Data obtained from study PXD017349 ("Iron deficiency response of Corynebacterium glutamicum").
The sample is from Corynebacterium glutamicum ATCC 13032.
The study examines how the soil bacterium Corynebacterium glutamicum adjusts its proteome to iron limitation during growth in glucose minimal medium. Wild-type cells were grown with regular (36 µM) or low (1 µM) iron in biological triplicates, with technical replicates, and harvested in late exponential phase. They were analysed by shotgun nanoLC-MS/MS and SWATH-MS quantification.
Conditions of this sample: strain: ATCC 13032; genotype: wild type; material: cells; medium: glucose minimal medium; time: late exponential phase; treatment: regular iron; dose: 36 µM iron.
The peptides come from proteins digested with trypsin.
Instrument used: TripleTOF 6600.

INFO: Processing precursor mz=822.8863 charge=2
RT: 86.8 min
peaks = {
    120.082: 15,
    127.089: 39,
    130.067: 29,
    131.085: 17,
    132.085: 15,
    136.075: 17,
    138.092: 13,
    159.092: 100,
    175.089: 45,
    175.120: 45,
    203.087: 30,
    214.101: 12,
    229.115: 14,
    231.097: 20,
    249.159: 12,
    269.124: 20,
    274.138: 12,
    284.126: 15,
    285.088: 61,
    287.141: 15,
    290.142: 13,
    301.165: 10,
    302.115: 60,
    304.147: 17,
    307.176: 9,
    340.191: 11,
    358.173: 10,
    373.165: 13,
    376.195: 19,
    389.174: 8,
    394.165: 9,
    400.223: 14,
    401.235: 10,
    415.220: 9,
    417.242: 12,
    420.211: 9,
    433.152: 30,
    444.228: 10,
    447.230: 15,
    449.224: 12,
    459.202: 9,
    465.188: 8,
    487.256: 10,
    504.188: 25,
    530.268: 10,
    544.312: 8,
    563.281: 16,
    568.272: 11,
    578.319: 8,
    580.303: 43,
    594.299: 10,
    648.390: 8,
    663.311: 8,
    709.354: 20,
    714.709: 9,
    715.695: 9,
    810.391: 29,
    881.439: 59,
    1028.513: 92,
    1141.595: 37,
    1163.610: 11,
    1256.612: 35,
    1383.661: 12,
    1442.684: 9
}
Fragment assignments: 120.082 = immonium F; 136.075 = immonium Y; 159.092 = immonium W; 175.089 = a2; 175.120 = y1; 203.087 = b2; 231.097 = TE internal; 302.115 = WD internal; 400.223 = y3-NH3; 417.242 = y3; 433.152 = MWD internal; 504.188 = b4; 563.281 = y4-NH3; 580.303 = y4; 709.354 = y5; 810.391 = y6; 881.439 = y7; 1028.513 = y8; 1141.595 = y9; 1256.612 = y10; 1442.684 = y11
Hits:
  AMWDIFATEYLER - 99%
Modifications: none | Formula: C76H109N17O22S | Precursor mass error: -4.5 ppm | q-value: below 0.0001 | Precursor neutral mass: 1643.758 Da